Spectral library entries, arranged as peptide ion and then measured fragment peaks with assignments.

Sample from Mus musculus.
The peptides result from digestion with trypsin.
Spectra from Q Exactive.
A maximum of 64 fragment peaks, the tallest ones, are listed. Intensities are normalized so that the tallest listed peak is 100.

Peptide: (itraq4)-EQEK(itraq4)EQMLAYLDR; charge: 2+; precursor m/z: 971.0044
133.0430	11	?
136.0760	46	immonium Y
145.1090	41	intact tag
158.0920	11	y1-NH3
175.1190	100	y1
216.0980	12	?
216.1460	16	?
228.1830	12	?
246.1570	25	a1
259.1520	21	?
273.1190	16	y2-NH3
274.1520	26	b1
290.1450	9	y2
291.2150	58	?
372.2380	12	?
400.2690	13	?
402.2110	18	b2
402.2490	14	internal EK(itraq4)
403.2300	9	y3
422.2550	26	?
434.1340	10	?
458.2840	14	?
469.2900	11	?
475.2050	9	?
486.2800	69	?
516.7830	11	?
530.7790	35	b6²⁺
531.2530	16	b3
566.2940	13	y4
582.2910	33	?
583.2870	10	?
583.3350	21	?
596.3000	40	b7²⁺
637.3330	17	y5
652.8420	18	b8²⁺
658.3640	9	?
659.3580	14	?
682.4000	23	?
688.3620	12	b9²⁺
695.3710	18	?
705.8780	11	y10²⁺
750.4160	14	y6
770.3860	10	?
771.3640	10	?
775.4520	9	a4
796.4210	9	?
803.4530	27	b4
881.4550	12	y7
904.4960	10	a5
906.4190	15	?
916.4520	11	?
932.4950	17	b5
962.4930	10	precursor-NH3²⁺
992.4870	9	y8-NH3
1009.5110	23	y8
1060.5520	29	b6
1138.5520	25	y9
1160.5790	11	?
1191.5909	12	b7
1231.6130	10	?
1375.7150	10	b9
1410.7531	14	y10
1539.7960	11	y11
1796.8950	17	?
Conf.: 0.99